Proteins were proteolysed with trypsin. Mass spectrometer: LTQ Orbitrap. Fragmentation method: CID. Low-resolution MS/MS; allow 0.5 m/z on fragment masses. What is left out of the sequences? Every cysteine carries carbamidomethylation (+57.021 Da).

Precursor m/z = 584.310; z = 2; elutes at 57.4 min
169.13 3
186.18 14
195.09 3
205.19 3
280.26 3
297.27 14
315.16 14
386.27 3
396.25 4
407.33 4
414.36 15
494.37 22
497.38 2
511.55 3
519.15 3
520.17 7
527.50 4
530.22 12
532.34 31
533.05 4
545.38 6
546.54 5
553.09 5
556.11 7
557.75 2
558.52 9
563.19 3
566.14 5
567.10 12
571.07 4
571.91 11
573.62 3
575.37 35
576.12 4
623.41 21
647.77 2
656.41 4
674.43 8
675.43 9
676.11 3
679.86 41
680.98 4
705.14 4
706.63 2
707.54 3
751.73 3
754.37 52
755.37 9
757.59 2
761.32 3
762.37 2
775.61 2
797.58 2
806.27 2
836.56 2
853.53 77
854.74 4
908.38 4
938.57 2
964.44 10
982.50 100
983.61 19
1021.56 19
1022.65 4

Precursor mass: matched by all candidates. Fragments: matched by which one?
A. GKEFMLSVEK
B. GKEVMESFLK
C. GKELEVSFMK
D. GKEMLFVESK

Option: B; peptide: GKEVMESFLK. Matching b and y ions: 10 for A, 16 for B, 9 for C and 9 for D.

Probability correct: 99%
Peaks accounted for:
169.13  b(2)-NH3+
186.18  b(2)+
297.27  b(3)-H2O+
315.16  b(3)+
386.27  a(4)+
396.25  b(4)-H2O+
407.33  y(3)+
414.36  b(4)+
494.37  y(4)+
545.38  b(5)+
575.37  prec-H2O++
623.41  y(5)+
656.41  b(6)-H2O+
674.43  b(6)+
754.37  y(6)+
755.37  y(6)+ isotope
761.32  b(7)+
836.56  y(7)-NH3+
853.53  y(7)+
982.50  y(8)+
983.61  y(8)+ isotope
1021.56  b(9)+
1022.65  b(9)+ isotope